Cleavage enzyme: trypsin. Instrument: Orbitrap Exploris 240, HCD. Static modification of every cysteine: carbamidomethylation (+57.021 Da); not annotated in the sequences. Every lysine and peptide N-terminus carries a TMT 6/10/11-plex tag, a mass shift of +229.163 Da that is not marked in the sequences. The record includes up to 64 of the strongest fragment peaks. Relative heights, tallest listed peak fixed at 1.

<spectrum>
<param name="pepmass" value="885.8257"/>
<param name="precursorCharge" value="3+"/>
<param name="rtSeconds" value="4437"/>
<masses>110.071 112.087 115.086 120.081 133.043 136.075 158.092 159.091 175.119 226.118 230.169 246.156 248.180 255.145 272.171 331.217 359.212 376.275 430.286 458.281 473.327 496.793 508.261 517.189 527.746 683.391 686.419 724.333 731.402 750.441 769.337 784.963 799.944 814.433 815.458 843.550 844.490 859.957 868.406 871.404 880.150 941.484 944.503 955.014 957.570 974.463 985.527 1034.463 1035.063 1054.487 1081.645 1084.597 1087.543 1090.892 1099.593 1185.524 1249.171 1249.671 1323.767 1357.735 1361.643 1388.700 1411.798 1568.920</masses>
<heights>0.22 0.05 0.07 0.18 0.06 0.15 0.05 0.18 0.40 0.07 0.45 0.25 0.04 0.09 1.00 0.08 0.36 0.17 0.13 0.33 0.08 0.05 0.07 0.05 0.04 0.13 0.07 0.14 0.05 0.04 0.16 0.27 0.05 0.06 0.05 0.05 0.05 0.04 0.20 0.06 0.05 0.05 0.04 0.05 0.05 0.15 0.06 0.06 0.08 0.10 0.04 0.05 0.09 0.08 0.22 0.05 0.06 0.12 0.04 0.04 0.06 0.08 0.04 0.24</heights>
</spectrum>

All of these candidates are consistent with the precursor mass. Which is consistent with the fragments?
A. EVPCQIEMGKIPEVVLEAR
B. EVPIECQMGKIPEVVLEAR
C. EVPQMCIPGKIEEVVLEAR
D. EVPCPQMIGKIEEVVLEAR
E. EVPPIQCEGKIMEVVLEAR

Option C: EVPQMCIPGKIEEVVLEAR.

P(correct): 99%
Annotated peaks:
R-NH3 immonium	112.087
C(cam) immonium	133.043
y1-NH3+	158.092
y1+	175.119
int. PQ	226.118
tag ion	230.169
y2+	246.156
a1+	331.217
b1+	359.212
a2+	430.286
b2+	458.281
int. PQMC	517.189
b4+	683.391
y6+	686.419
y12++	784.963
b10++	799.944
b5+	814.433
y7+	815.458
parent-NH3+++	880.150
y8+	944.503
b6+	974.463
b13++	985.527
b14++	1035.063
b15++	1084.597
b7+	1087.543
y17++	1099.593
y12+	1568.920
Apparently also in the isolation window: YDTDFYVLDKYPLAVRPFYTMPDPR [z=4] - y2+ 272.171, b2+ 508.261, b4+ 724.333, b5+ 871.404, b6+ 1034.463, b9+ 1361.643